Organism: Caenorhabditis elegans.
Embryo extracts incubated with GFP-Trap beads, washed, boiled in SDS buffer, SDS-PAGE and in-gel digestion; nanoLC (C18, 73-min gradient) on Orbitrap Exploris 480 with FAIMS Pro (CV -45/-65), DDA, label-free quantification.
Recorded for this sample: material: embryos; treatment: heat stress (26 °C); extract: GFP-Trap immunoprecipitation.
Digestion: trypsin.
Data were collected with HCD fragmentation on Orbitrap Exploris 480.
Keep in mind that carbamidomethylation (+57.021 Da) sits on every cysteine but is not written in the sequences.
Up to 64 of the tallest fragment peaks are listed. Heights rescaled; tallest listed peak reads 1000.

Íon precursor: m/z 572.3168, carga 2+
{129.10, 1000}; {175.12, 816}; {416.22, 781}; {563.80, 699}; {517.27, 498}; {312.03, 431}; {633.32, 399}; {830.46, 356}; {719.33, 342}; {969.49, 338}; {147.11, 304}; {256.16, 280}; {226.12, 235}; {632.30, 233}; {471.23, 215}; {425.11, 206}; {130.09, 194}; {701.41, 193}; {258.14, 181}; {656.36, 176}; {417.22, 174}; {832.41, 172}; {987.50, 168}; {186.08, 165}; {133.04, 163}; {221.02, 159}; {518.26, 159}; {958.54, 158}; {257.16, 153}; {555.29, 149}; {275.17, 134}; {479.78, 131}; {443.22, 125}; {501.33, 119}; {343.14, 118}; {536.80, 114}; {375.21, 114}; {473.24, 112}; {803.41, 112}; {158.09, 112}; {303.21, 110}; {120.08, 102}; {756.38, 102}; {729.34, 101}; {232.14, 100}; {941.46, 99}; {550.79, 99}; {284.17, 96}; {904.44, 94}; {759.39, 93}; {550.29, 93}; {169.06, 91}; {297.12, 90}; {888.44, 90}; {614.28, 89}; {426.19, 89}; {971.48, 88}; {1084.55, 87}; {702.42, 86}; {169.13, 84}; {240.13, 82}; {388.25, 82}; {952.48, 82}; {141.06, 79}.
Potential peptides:
1. ANKEAELLQK (probable)
PTMs: none; Elemental formula: C49H86N14O17; Calculated monoisotopic mass: 1142.6295 Da; Share of listed intensity explained: 35%; Bond coverage: 8 of 9; Precursor neutral mass: 1142.619 Da
Marked peaks:
- y(1), 147.11
- y(2), 275.17
- y(3), 388.25
- y(4), 501.33
- y(6), 701.41
- y(7), 830.46
- y(8), 958.54
- y(8)++, 479.78
- y(9)++, 536.80
- b(2), 186.08
- b(4), 443.22
- b(7), 756.38
- y(1)-H2O, 129.10
- y(1)-NH3, 130.09
- y(2)-H2O, 257.16
- y(2)-NH3, 258.14
- b(2)-NH3, 169.06
- b(4)-NH3, 426.19
- a(2), 158.09
- parent-NH3++, 563.80